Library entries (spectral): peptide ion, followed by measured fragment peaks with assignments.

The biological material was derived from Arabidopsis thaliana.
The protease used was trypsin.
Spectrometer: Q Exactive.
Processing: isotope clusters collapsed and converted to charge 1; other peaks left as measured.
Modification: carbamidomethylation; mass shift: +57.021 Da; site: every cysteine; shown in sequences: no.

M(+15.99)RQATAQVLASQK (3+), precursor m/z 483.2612
-----
546.3235/999 "y5"
248.1611/989
129.1027/848 "y1-H2O"
803.3823/670 "b7"
433.2426/610 "y4"
675.3254/547 "b6"
645.3931/484 "y6"
147.1128/429 "y1"
604.2896/428 "b5"
101.0714/395 "imm. Q"
230.1504/352
362.2031/326 "y3"
110.0719/318
235.1079/313
207.1130/291
464.2513/265
136.0764/233
756.4207/227 "y7-NH3"
130.0865/219 "y1-NH3"
225.1242/217
175.1194/192
157.1340/180 "int. LA-CO"
197.1289/175
329.1610/173 "b6-H2O++"
293.6426/170 "b5-H2O++"
586.3652/146
773.4531/126 "y7"
503.2431/123 "b4"
432.2025/117 "b3"
336.1549/115
586.2762/110 "b5-H2O"
185.1287/110 "int. LA"
129.0669/99
185.1643/97
200.1037/97 "int. QA"
611.3293/94 "b6-CH4SO"
411.2229/94
102.0554/93
402.1853/85
261.6418/82
-----
How sure: 99%

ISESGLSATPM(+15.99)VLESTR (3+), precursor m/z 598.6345
-----
948.4775/999 "y8"
129.1020/847
136.0756/737
998.5368/614
175.1185/610 "y1"
884.4856/604 "y8-CH4SO"
605.3232/577 "y5"
171.1487/564
997.5257/499
339.1655/435
704.3905/419 "y6"
201.1227/397 "b2"
240.0983/382
399.1599/381
185.1644/379
245.0953/371
130.0860/347
173.1272/317 "a2"
147.1115/294
709.3395/292
129.0658/288
492.2399/281 "y4"
851.4266/252 "y7"
199.1441/249
147.0762/239
212.1027/235
217.0816/229
157.1328/211
232.0922/188
276.1359/187
474.2150/177 "b5"
216.0981/163
590.3435/162
498.2324/160
363.1943/157 "y3"
787.4133/152
911.5290/150
811.4309/148
1170.7784/141
586.2844/131 "int. PM(+15.99)VLE"
-----
How sure: 99%